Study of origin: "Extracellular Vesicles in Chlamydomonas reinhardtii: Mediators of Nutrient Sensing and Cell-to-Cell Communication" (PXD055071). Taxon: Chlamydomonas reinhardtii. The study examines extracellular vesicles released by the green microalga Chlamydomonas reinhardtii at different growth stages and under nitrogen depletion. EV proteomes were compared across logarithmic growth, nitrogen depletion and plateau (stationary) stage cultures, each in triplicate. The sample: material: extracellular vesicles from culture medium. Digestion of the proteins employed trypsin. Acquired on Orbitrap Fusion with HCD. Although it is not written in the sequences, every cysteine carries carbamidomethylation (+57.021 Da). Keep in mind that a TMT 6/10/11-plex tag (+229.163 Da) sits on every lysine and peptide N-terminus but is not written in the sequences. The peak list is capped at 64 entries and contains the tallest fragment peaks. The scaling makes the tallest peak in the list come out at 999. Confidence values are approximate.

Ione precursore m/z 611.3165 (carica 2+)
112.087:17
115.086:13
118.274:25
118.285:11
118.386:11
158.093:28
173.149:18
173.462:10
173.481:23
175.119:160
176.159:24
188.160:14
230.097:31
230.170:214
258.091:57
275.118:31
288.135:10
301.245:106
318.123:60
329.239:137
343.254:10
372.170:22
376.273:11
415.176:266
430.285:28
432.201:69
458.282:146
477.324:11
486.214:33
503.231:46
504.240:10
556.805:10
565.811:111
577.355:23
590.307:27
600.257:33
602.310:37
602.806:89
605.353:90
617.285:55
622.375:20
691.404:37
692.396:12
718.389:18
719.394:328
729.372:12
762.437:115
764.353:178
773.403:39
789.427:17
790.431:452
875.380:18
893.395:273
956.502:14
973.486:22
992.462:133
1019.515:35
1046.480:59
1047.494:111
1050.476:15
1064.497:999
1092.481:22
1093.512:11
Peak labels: {"y1 +R": 175.119, "y3 +PC": 432.201, "y5 +NA": 617.285, "y6 +F": 764.353, "y7 +E": 893.395, "b1 +V": 329.239, "b2 +E": 458.282, "b3 +F": 605.353, "b4 +N": 719.394, "b5 +A": 790.431, "y1-NH3": 158.093, "y2-NH3": 318.123, "y3-NH3": 415.176, "y4-NH3": 486.214, "y5-NH3": 600.257, "y7-H2O": 875.380, "b5-NH3": 773.403, "a1": 301.245, "a2": 430.285, "a3": 577.355, "a5": 762.437, "prec-H2O^2": 602.310, "prec-NH3^2": 602.806, "int. PC-CO": 230.097, "int. PC": 258.091, "imm(R-NH3)": 112.087, "intact tag": 230.170}
Peptide: VEFNAPCR
Confidence in the match: 99%
PTMs: only the fixed ones; Chemical formula: C50[13C]4H85N14[15N]O15S; Monoisotopic mass: 1220.6175 Da; Precursor error: +0.8 ppm; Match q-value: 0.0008; Source protein: Transmembrane 9 superfamily member (CHLRE_16g675958v5, A0A2K3CTZ8); Protein positions: 387-394; Species: Chlamydomonas reinhardtii; Order not fixed by the main ion series: P6-C7